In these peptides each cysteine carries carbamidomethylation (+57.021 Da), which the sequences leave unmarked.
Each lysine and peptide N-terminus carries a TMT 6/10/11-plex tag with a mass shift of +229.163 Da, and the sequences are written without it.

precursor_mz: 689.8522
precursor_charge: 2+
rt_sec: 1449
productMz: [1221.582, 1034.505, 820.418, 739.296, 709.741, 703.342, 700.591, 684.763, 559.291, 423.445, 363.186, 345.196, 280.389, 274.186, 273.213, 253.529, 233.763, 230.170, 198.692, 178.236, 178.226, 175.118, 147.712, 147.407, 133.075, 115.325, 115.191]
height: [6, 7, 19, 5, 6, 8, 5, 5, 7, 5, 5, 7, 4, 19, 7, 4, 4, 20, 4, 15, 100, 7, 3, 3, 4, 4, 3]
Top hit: DVDGSVSSEVR (very high, 99%)
Elemental formula: C53[13C]4H96N15[15N]O23 | Precursor mass error: -2.9 ppm | Bonds covered: 5 of 10 | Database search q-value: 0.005 | From protein: Lipolysis-stimulated lipoprotein receptor (Lsr, Q9WU74) | Protein's organism: Rattus norvegicus | Order not fixed by the main ion series: V2-D3, G4-S5, V6-E9
Ion assignments: 175.118 (y_1), 230.170 (tag ion), 274.186 (y_2), 345.196 (b_1), 559.291 (b_3), 703.342 (b_5), 820.418 (y_8), 1034.505 (y_10)

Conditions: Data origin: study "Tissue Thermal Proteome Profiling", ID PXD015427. Source organism: Rattus norvegicus. Enzyme used for proteolysis: trypsin. Instrument used: Q Exactive. Fragmentation used: HCD.